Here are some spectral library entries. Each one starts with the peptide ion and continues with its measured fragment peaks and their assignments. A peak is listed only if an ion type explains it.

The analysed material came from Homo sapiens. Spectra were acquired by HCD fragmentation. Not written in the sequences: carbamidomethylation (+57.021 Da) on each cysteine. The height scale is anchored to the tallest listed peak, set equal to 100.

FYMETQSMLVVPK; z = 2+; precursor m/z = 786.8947
104.053	14	imm(M)
120.081	54	imm(F)
129.102	22	y1-H2O+
130.086	11	y1-NH3+
136.076	64	imm(Y)
147.113	26	y1+
169.133	15	internal-VP-CO
197.129	13	internal-VP
226.154	5	y2-H2O+
244.165	73	y2+
261.090	14	internal-ME
283.144	100	a2+
311.139	51	b2+
343.233	31	y3+
431.232	7	internal-SMLV
773.457	13	y7+
901.520	6	y8+
1002.574	21	y9+
1131.603	16	y10+
1262.641	14	y11+
1263.640	16	y11+ iso1
Probability: 99%

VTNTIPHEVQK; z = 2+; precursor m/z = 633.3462
129.102	5	y1-H2O+
147.113	5	y1+
173.128	5	a2+
198.088	8	internal-TN-H2O
201.123	5	b2+
216.097	9	internal-TN
228.134	6	internal-VQ
235.119	27	internal-PH
258.145	5	y2-NH3+
299.135	7	internal-TNT-H2O
317.145	5	internal-TNT
364.161	11	internal-PHE
369.201	7	y6++
374.240	6	y3+
398.203	12	b4-H2O+
416.211	10	b4+
463.229	14	internal-PHEV
503.283	10	y4+
591.288	11	internal-PHEVQ
640.341	10	y5+
719.380	10	y6-H2O+
737.394	100	y6+
850.472	8	y7+
951.521	5	y8+
1065.574	7	y9+
Probability: 99%

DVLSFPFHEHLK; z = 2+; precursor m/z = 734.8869
110.072	7	imm(H)
120.082	14	imm(F)
129.103	7	y1-H2O+
130.087	3	y1-NH3+
147.113	8	y1+
187.109	60	a2+
201.125	9	internal-LS
215.104	68	b2+
251.152	7	internal-HL
260.198	4	y2+
328.189	26	b3+
397.210	29	b4-H2O+
397.257	11	y3+
415.221	12	b4+
454.246	26	y7++
511.234	7	internal-PFHE
526.301	8	y4+
527.782	12	y8++
544.278	4	b5-H2O+
571.297	10	y9++
627.837	11	y10++
648.296	10	internal-PFHEH
663.362	18	y5+
761.377	18	internal-PFHEHL
810.434	8	y6+
889.478	6	y7-H2O+
907.482	100	y7+
1054.555	19	y8+
1141.588	38	y9+
1254.678	15	y10+
Probability: 99%